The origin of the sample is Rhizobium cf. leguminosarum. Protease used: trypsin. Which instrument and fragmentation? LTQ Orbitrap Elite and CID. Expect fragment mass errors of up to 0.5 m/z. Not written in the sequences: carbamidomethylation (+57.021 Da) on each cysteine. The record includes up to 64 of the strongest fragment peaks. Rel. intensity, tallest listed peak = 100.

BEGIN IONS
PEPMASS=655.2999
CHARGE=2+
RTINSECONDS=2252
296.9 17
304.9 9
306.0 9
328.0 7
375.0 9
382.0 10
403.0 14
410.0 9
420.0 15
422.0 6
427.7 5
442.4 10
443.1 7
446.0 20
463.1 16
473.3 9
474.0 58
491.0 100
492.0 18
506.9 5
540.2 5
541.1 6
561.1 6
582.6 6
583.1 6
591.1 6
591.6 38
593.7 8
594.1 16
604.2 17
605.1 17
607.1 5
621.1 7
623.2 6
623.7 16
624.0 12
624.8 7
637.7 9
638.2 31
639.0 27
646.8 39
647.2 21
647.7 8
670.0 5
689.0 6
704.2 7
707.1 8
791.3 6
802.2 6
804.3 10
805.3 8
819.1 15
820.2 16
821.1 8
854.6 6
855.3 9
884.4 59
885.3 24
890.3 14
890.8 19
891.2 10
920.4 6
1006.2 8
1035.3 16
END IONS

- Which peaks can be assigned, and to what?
  304.9 y3 +GTK
491.0 y5 +GE
604.2 y6 +I
804.3 y8 +TV
591.6 y11++ +M[Oxidation]DD
607.1 b6
819.1 b8 +VI
474.0 y5-NH3
492.0 y5 isotope

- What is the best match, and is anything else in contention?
  GAM[Oxidation]DDTVIGEGTK
ID confidence: strong
Alternative assignments: -

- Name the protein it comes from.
  UDP-3-O-acylglucosamine N-acyltransferase (lpxD, A0AAE2SWB8, Rhizobium leguminosarum), residues 237 to 249 (not unique: other genes encoding it, 1).

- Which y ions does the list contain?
  y3, y5, y6, y8 and y11.